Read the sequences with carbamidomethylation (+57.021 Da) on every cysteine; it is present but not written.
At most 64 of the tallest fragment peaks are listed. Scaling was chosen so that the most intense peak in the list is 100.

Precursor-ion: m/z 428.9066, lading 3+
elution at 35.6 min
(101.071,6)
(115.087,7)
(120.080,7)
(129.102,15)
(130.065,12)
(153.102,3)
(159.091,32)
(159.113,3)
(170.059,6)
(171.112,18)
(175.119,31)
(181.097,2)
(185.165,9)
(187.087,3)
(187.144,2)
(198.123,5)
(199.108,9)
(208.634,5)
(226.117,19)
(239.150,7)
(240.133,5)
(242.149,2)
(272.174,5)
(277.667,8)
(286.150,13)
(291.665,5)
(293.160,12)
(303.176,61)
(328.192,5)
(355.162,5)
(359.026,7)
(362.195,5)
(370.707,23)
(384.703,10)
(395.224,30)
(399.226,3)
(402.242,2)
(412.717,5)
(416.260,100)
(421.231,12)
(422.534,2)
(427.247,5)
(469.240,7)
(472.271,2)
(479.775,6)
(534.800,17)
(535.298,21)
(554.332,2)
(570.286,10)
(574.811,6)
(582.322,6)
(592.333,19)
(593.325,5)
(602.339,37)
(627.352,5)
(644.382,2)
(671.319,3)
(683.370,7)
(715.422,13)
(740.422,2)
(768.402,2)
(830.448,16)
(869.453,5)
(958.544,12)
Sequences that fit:
1. TPQKDLWIQR (99%)
Elemental formula: C58H93N17O16
Precursor mass error: -0.5 ppm
Intensity explained: 72%
Cleavages seen: 9 of 9
Fragment matches: 101.071 = immonium Q | 159.091 = immonium W | 171.112 = a2 | 175.119 = y1 | 181.097 = b2-18 | 198.123 = internal PQ-28 | 199.108 = b2 | 208.634 = y3^2 | 226.117 = internal PQ | 242.149 = internal IQ | 286.150 = y2-17 | 293.160 = y4-17^2 | 303.176 = y2 | 395.224 = y9^3 | 416.260 = y3 | 469.240 = internal PQKD | 479.775 = y7^2 | 534.800 = y8-18^2 | 535.298 = y8-18^2 iso1 | 570.286 = b5 | 582.322 = internal PQKDL | 592.333 = y9^2 | 602.339 = y4 | 683.370 = b6 | 715.422 = y5 | 768.402 = internal PQKDLW | 830.448 = y6 | 869.453 = b7 | 958.544 = y7

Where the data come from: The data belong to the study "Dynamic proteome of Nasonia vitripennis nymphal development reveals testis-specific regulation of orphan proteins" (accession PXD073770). Species sampled: Nasonia vitripennis. Enzyme: trypsin. MS used: Q Exactive HF.